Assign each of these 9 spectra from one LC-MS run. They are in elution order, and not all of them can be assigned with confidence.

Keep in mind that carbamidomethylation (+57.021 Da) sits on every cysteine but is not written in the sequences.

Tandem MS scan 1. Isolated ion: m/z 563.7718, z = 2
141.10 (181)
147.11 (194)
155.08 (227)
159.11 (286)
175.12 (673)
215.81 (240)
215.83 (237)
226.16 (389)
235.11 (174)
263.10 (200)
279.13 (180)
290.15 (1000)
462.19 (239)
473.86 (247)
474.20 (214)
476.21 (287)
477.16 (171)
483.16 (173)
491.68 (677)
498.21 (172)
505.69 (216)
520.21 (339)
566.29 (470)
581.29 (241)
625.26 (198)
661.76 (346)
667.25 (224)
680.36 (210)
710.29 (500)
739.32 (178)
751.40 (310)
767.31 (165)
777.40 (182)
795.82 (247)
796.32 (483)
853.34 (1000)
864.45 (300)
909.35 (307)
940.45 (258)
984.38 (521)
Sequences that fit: {"FDSSSGQSAIK": "90%"}
Peak labels: 147.11 (y1), 777.40 (y8), 864.45 (y9), 263.10 (b2), 796.32 (b8), 235.11 (a2)

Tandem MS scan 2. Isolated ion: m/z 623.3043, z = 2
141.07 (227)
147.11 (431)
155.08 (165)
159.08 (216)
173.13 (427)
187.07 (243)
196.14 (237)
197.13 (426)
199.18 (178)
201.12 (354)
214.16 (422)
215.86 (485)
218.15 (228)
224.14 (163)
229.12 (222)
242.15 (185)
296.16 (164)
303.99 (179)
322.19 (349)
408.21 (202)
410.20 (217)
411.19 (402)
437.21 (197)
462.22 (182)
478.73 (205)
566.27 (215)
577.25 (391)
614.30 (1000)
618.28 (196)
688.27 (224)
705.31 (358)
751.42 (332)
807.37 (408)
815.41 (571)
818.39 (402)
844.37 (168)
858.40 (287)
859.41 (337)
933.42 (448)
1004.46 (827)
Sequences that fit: {"QLADLQDDEAK": "99%"}
Peak labels: 147.11 (y1), 218.15 (y2), 462.22 (y4), 577.25 (y5), 705.31 (y6), 818.39 (y7), 933.42 (y8), 1004.46 (y9), 242.15 (b2), 201.12 (y2-NH3), 688.27 (y6-NH3), 224.14 (b2-H2O), 296.16 (b3-NH3), 410.20 (b4-H2O), 411.19 (b4-NH3), 214.16 (a2), 614.30 (p-H2O++), 159.08 (int(AD-CO)), 187.07 (int(AD)), 229.12 (int(DL))

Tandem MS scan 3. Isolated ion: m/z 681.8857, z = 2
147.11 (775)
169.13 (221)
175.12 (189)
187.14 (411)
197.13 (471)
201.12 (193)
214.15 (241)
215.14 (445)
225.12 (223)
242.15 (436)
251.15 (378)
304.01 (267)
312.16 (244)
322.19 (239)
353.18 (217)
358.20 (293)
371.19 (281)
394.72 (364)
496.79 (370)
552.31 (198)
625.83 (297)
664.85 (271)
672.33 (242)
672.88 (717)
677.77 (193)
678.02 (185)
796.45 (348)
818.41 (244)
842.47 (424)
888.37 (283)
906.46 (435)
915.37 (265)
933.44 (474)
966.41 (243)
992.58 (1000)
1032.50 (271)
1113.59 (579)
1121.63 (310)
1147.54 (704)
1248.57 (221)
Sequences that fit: {"QLEPVYTSLGKK": "90%"}
Peak labels: 147.11 (y1), 796.45 (y7), 992.58 (y9), 496.79 (y9++), 1121.63 (y10), 242.15 (b2), 371.19 (b3), 552.31 (y10-H2O++), 225.12 (b2-NH3), 353.18 (b3-H2O), 214.15 (a2), 672.88 (p-H2O++)

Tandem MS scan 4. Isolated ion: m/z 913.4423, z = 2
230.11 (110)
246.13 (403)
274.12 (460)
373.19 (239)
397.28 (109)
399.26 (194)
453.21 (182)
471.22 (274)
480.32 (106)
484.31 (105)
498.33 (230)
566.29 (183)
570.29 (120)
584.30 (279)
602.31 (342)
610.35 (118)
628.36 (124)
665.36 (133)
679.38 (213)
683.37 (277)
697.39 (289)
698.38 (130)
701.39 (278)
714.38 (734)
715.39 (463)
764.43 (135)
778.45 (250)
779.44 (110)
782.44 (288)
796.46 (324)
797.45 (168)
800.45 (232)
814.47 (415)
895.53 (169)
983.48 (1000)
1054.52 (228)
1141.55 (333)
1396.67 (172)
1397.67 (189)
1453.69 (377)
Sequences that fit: {"CLVGPSASAPGDPEELAR": "90%"}
Peak labels: 714.38 (y6), 983.48 (y9), 1054.52 (y10), 1141.55 (y11), 1396.67 (y14), 1453.69 (y15), 274.12 (b2), 373.19 (b3), 246.13 (a2), 230.11 (int(ASA)), 1397.67 (y14 isotope)

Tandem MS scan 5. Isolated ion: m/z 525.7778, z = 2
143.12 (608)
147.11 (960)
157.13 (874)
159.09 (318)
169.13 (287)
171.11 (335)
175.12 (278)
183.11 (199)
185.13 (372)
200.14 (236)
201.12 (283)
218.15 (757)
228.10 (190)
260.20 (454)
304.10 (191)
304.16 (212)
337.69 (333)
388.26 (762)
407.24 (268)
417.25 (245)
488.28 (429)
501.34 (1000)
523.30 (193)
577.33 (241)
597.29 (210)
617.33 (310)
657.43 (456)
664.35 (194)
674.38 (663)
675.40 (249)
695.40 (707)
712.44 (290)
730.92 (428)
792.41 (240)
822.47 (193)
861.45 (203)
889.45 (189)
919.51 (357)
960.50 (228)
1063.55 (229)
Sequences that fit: {"MGDLTSLVSK": "90%"}
Peak labels: 147.11 (y1), 919.51 (y9), 304.10 (b3)

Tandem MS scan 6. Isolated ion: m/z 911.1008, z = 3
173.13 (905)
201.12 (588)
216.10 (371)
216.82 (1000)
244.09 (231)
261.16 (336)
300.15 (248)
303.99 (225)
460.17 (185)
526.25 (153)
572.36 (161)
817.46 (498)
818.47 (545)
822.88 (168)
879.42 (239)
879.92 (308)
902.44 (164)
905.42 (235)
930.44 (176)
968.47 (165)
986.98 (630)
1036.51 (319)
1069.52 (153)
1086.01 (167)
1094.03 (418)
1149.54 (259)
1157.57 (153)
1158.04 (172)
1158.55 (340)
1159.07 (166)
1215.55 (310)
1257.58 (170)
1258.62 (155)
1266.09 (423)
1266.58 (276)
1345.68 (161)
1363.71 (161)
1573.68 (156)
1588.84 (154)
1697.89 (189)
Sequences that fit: {"SLTDQDVNTLAAQHFESQQDLENK": "90%"}
Peak labels: 261.16 (y2), 822.88 (y14++), 879.42 (y15++), 986.98 (y17++), 1036.51 (y18++), 1094.03 (y19++), 1158.04 (y20++), 1215.55 (y21++), 1266.09 (y22++), 201.12 (b2), 1158.55 (b11), 1149.54 (y20-NH3++), 1257.58 (y22-NH3++), 1069.52 (b10-H2O), 173.13 (a2), 905.42 (p-NH3+++), 216.10 (int(NT)), 244.09 (int(DQ)), 460.17 (int(TDQD)), 879.92 (y15++ isotope)

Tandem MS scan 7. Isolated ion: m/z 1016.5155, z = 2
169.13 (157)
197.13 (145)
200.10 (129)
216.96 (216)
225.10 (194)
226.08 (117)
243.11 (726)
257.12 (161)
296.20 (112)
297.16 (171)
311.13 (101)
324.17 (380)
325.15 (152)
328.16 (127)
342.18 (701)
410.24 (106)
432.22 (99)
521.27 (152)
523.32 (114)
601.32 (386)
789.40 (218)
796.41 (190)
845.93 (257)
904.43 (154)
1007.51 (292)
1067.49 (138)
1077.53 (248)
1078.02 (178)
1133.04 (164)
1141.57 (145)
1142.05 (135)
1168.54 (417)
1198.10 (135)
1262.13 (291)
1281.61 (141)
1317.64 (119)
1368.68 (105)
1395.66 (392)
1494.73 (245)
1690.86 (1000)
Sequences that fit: {"QNVPVVNITYDSTPEEVK": "99%"}
Peak labels: 601.32 (y5), 789.40 (y7), 904.43 (y8), 1067.49 (y9), 1168.54 (y10), 1281.61 (y11), 1395.66 (y12), 1494.73 (y13), 1690.86 (y15), 845.93 (y15++), 243.11 (b2), 342.18 (b3), 225.10 (b2-H2O), 226.08 (b2-NH3), 324.17 (b3-H2O), 325.15 (b3-NH3), 521.27 (b5-NH3), 1007.51 (p-H2O++), 169.13 (int(VP-CO)), 197.13 (int(VP)), 296.20 (int(VPV)), 410.24 (int(NVPV)), 523.32 (int(PVVNI))
Probable second peptide in the scan: AQGAAQGAIQGAVVDTQDTEQTLHQVQER (3+, m/z 1017.17): 200.10 (b2), 257.12 (b3), 328.16 (b4), 432.22 (y3), 796.41 (y6), 1368.68 (y11)

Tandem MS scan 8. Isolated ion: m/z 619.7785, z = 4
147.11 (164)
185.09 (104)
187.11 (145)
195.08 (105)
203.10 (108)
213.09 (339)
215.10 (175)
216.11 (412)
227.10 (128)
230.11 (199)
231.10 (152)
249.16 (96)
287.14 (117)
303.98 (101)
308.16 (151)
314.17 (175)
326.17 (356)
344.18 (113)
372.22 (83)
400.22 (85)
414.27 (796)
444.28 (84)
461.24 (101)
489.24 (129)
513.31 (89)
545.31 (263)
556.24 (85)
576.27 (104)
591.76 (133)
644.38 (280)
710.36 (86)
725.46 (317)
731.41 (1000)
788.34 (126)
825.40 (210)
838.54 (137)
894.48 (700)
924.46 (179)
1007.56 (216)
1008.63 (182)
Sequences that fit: {"LPEFADWAHQHGDTSDIM[+15.9949]FDK": "60%", "another sequence or form": "40%"}
Peak labels: 147.11 (y1), 556.24 (y4), 788.34 (y20+++)
Probable second peptide in the scan: ETLYSVMPGLK (2+, m/z 619.33): 231.10 (b2), 344.18 (b3), 414.27 (y4), 545.31 (y5), 644.38 (y6), 731.41 (y7), 894.48 (y8), 1007.56 (y9)

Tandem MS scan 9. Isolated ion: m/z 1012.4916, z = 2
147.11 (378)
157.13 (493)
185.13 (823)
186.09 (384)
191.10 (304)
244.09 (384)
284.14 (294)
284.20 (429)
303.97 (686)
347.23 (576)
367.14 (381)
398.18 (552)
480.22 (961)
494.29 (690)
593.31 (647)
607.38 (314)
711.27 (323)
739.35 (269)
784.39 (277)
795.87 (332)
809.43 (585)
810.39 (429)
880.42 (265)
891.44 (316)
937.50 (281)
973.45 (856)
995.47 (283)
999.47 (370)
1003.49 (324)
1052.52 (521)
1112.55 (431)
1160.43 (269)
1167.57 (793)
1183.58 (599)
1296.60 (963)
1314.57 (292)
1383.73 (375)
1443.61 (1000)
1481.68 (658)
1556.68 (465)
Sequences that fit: {"QDPWNSLALADSHGDIITA": "90%"}
Peak labels: 191.10 (y2), 999.47 (y10), 1112.55 (y11), 1183.58 (y12), 1383.73 (y14), 244.09 (b2), 711.27 (b6-NH3), 1003.49 (p-H2O++)

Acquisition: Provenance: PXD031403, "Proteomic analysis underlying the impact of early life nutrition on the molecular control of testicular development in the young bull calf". Organism of origin: Bos taurus. Proteolysis was carried out with trypsin. Run on Q Exactive, fragmented with HCD.